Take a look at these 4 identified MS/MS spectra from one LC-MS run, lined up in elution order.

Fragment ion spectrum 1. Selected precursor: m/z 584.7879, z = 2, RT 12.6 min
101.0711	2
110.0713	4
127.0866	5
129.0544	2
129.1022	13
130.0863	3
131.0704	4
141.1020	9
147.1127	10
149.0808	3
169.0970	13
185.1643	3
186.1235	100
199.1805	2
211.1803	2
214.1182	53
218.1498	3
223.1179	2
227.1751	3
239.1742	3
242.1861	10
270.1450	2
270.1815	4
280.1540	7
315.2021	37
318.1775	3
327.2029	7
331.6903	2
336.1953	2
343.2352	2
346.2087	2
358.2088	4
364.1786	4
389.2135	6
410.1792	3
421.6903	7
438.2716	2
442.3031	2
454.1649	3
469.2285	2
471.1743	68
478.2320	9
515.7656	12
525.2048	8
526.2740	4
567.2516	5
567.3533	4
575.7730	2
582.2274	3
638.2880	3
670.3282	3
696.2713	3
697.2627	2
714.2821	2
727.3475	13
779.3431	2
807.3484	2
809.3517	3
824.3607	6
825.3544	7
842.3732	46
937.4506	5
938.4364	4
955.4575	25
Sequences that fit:
- NVIN(deam)GGSHAGNK (confidence 99%)
Calculated monoisotopic mass: 1167.5632 Da
Intensity explained: 57%
Measured neutral mass: 1167.561 Da
Marked peaks: {"imm H": 110.0713, "y1-H2O": 129.1022, "y1-NH3": 130.0863, "y1": 147.1127, "a2": 186.1235, "b2": 214.1182, "y3": 318.1775, "b3": 327.2029, "y8 2+": 364.1786, "y4": 389.2135, "y9 2+": 421.6903, "y10-H2O 2+": 469.2285, "y10 2+": 478.2320, "y5": 526.2740, "y7": 670.3282, "y8": 727.3475, "y9-H2O": 824.3607, "y9-NH3": 825.3544, "y9": 842.3732, "y10-H2O": 937.4506, "y10-NH3": 938.4364, "y10": 955.4575}

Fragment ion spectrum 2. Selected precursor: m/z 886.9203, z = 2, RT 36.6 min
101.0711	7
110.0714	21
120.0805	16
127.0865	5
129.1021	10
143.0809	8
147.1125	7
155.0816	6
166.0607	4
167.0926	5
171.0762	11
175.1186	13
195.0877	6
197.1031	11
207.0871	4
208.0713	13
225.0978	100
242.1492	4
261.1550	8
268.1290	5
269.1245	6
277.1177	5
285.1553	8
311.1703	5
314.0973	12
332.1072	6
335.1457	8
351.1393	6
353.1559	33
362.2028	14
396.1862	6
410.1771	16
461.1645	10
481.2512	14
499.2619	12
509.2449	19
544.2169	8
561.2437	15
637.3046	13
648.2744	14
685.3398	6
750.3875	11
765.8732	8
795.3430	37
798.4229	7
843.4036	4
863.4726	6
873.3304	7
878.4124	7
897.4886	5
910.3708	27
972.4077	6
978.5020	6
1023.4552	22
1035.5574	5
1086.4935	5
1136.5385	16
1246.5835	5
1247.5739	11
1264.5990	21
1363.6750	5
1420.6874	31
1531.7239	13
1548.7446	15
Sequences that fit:
- SHQGVQLIDFSPC(cam)ER (confidence 99%)
Calculated monoisotopic mass: 1771.8312 Da
Intensity explained: 73%
Measured neutral mass: 1771.826 Da
Marked peaks: {"imm Q": 101.0711, "imm H": 110.0714, "imm F": 120.0805, "y1": 175.1186, "a2": 197.1031, "b2-H2O": 207.0871, "b2": 225.0978, "internal QL": 242.1492, "internal QGV": 285.1553, "b3-H2O": 335.1457, "b3": 353.1559, "b4": 410.1771, "a5": 481.2512, "b5": 509.2449, "y4-NH3": 544.2169, "y4": 561.2437, "b6": 637.3046, "y5": 648.2744, "b7": 750.3875, "y13-H2O 2+": 765.8732, "y6": 795.3430, "y14 2+": 843.4036, "b8": 863.4726, "precursor-NH3 2+": 878.4124, "y7": 910.3708, "b9": 978.5020, "y8": 1023.4552, "y9": 1136.5385, "y10-H2O": 1246.5835, "y10-NH3": 1247.5739, "y10": 1264.5990, "y11": 1363.6750, "y12": 1420.6874, "y13-NH3": 1531.7239, "y13": 1548.7446}

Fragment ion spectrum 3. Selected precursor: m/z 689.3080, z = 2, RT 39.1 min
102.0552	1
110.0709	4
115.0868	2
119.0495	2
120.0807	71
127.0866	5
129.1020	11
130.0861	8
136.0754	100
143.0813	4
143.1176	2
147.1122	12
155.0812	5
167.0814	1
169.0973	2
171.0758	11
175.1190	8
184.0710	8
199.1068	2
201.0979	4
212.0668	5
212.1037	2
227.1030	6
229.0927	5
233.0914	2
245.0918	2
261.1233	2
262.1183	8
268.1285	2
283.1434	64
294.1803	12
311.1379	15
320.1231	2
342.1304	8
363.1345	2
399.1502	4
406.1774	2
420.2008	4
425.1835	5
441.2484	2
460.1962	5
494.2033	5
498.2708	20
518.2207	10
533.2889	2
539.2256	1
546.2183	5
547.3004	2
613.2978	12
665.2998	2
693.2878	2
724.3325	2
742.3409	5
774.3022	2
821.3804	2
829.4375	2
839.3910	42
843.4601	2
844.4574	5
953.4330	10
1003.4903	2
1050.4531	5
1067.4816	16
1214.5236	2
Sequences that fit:
- YFNNPEDGFFK (confidence 99%)
Calculated monoisotopic mass: 1376.6037 Da
Intensity explained: 81%
Measured neutral mass: 1376.601 Da
Marked peaks: {"imm E": 102.0552, "imm F": 120.0807, "y1-H2O": 129.1020, "y1-NH3": 130.0861, "imm Y": 136.0754, "y1": 147.1122, "internal PE-CO": 199.1068, "internal NN-CO": 201.0979, "internal NP": 212.1037, "internal PE": 227.1030, "internal NN": 229.0927, "internal FN": 262.1183, "a2": 283.1434, "y2": 294.1803, "b2": 311.1379, "internal DGF": 320.1231, "internal PED": 342.1304, "internal PEDG": 399.1502, "y7 2+": 420.2008, "b3": 425.1835, "y3": 441.2484, "y4": 498.2708, "b4": 539.2256, "internal PEDGF": 546.2183, "y5": 613.2978, "internal PEDGFF": 693.2878, "y6-H2O": 724.3325, "y6": 742.3409, "y7-H2O": 821.3804, "y7": 839.3910, "y8": 953.4330, "y9-NH3": 1050.4531, "y9": 1067.4816}

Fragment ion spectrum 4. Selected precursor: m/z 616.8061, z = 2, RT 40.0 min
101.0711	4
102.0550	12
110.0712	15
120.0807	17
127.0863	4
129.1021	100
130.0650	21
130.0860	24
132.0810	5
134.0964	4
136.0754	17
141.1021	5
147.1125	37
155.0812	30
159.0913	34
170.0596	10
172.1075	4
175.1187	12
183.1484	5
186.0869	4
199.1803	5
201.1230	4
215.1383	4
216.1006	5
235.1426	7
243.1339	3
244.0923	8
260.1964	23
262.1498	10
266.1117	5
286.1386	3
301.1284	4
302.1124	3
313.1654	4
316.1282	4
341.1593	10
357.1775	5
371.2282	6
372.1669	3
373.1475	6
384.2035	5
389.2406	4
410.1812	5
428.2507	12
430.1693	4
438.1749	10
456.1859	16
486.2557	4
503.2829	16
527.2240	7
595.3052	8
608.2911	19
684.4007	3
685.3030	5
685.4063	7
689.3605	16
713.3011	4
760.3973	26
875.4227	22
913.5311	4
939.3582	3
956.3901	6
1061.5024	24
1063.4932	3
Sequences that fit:
- (carb)-KWDAWNELK (confidence 99%)
Calculated monoisotopic mass: 1231.5986 Da
Intensity explained: 63%
Measured neutral mass: 1231.598 Da
Marked peaks: {"imm E": 102.0550, "y1-H2O": 129.1021, "y1-NH3": 130.0860, "y1": 147.1125, "imm W": 159.0913, "b1": 172.1075, "internal EL-CO": 215.1383, "internal EL": 243.1339, "internal NE": 244.0923, "y2": 260.1964, "internal WN": 301.1284, "internal WD": 302.1124, "b2-NH3": 341.1593, "internal NEL": 357.1775, "y3-H2O": 371.2282, "internal AWN": 372.1669, "internal WDA": 373.1475, "y3": 389.2406, "internal WNE": 430.1693, "b3-NH3": 456.1859, "y4-NH3": 486.2557, "y4": 503.2829, "b4-NH3": 527.2240, "precursor-NH3 2+": 608.2911, "y5": 689.3605, "b5-NH3": 713.3011, "y6": 760.3973, "y7": 875.4227, "b7-NH3": 956.3901, "y8": 1061.5024}

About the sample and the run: The sample is from Homo sapiens. The fragmentation method was HCD.